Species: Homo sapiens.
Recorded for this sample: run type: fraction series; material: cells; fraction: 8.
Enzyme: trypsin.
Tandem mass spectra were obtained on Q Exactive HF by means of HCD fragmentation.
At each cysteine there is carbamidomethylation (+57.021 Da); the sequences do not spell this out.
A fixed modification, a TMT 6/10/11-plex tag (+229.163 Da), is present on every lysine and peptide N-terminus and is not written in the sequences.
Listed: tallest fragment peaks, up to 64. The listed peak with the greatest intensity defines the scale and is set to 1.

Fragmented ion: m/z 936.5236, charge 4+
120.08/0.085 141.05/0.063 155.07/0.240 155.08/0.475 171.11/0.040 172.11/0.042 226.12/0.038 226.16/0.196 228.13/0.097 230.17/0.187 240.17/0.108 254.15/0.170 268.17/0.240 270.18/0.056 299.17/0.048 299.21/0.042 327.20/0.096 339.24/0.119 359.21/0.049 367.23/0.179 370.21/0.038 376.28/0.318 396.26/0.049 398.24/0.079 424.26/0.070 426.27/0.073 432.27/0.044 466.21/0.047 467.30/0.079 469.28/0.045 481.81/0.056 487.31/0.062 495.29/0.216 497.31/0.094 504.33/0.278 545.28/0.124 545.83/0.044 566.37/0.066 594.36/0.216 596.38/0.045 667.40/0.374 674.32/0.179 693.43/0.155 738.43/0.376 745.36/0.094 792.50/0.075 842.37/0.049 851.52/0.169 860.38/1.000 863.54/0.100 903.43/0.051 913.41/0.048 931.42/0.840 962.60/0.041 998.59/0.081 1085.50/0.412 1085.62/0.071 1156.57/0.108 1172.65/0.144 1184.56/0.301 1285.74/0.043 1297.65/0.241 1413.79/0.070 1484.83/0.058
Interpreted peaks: 860.38 b6, 931.42 b7, 155.08 int(PG), 1085.50 b9, 738.43 y4, 667.40 y3, 376.28 y1, 1184.56 b10, 504.33 y2, 1297.65 b11, 268.17 int(IPG), 495.29 int(PGIVGA), 230.17 cleaved tag, 367.23 int(PGVI), 674.32 b4, 254.15 int(PGV), 851.52 y5, 1172.65 y8, 545.28 b3, 1156.57 a10, 228.13 int(VGA), 327.20 int(GIVG), 745.36 b5, 120.08 imm F, 998.59 y6, 1085.62 y7, 424.26 int(PGIVG), 1413.79 y11, 487.31 y2-NH3, 1484.83 y12, 270.18 int(GVI), 903.43 a7, 359.21 b1, 842.37 b6-H2O, 299.17 int(AVAG), 913.41 b7-H2O, 1285.74 y9, 171.11 int(GI), 226.12 int(APG)
Peptide: EGEEADAPGVIPGIVGAVVVAVAGAISSFIAYQK (secure)
Calculated mass: 3742.0599 Da
Bond coverage: 20 of 33
Measured neutral mass: 3742.065 Da